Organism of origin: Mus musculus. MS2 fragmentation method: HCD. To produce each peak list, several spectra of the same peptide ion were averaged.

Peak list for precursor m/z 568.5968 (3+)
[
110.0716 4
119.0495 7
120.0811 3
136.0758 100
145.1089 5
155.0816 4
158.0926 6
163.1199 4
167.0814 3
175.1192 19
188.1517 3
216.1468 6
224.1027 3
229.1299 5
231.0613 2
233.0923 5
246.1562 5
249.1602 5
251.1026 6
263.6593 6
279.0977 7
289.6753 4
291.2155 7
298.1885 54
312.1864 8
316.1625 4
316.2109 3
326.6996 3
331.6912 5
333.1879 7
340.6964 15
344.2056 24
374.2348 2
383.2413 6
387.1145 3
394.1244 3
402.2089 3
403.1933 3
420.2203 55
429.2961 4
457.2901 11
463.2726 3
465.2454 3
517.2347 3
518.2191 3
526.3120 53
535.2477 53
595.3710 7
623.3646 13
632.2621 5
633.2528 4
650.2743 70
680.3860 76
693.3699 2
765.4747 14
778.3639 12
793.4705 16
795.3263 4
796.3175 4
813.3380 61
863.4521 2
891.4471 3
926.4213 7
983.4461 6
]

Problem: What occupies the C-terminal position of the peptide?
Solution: That is arginine (R).

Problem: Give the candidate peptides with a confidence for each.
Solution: (+144.10)-AQLS(+79.97)PGLYDDSSAR 99%

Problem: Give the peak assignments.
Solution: 136.0758: immonium Y, 145.1089: tag ion, 155.0816: internal PG, 158.0926: y1-NH3, 175.1192: y1, 188.1517: a1, 216.1468: b1, 229.1299: y2-NH3, 231.0613: internal DD, 246.1562: y2, 251.1026: internal YD-CO, 279.0977: internal YD, 316.1625: y3-NH3, 316.2109: a2, 333.1879: y3, 344.2056: b2, 394.1244: internal YDD, 402.2089: y4-H2O, 403.1933: y4-NH3, 420.2203: y4, 429.2961: a3, 457.2901: b3, 517.2347: y5-H2O, 518.2191: y5-NH3, 526.3120: b4-H3PO4, 535.2477: y5, 623.3646: b5-H3PO4, 632.2621: y6-H2O, 633.2528: y6-NH3, 650.2743: y6, 680.3860: b6-H3PO4, 778.3639: b6, 793.4705: b7-H3PO4, 795.3263: y7-H2O, 796.3175: y7-NH3, 813.3380: y7, 863.4521: a7, 891.4471: b7, 926.4213: y8, 983.4461: y9

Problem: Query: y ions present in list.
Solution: y1, y2, y3, y4, y5, y6, y7, y8 and y9.